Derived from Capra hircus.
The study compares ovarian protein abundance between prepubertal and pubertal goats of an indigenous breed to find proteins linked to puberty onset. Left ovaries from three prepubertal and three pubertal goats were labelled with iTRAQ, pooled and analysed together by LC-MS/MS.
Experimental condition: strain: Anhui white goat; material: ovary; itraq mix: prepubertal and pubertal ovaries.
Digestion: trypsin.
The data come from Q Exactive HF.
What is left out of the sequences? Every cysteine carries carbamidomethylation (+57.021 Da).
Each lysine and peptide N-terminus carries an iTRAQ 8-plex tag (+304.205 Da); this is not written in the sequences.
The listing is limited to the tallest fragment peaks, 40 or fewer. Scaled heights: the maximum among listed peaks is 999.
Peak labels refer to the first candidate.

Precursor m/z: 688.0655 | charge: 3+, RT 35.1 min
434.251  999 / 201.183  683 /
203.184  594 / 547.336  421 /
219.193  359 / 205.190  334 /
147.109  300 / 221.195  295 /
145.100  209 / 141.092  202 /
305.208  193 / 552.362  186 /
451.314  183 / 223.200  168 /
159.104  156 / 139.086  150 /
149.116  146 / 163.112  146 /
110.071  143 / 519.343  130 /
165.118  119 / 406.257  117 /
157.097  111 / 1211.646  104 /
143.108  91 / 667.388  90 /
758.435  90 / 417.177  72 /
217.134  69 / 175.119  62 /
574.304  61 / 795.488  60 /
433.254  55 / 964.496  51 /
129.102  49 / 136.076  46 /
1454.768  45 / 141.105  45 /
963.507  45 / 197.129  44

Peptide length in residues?
Residues: 10.

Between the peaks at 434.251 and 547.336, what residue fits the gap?
The gap amounts to 113.085; the matching residue is leucine or isoleucine (L/I) at residue mass 113.084.

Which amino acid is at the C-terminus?
Residue: lysine (K).

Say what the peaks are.
451.314 → y1
552.362 → y2
667.388 → y3
758.435 → y8^2
434.251 → b1
547.336 → b2
963.507 → b6
406.257 → a1
519.343 → a2
417.177 → int. PFGD
964.496 → int. PFGDKD
305.208 → cleaved tag

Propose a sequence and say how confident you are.
ELPFGDKDTK, probability 99%

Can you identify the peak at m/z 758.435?
m/z 758.435 is assigned as y8^2, that is, the last 8 residues (PFGDKDTK), charge 2+.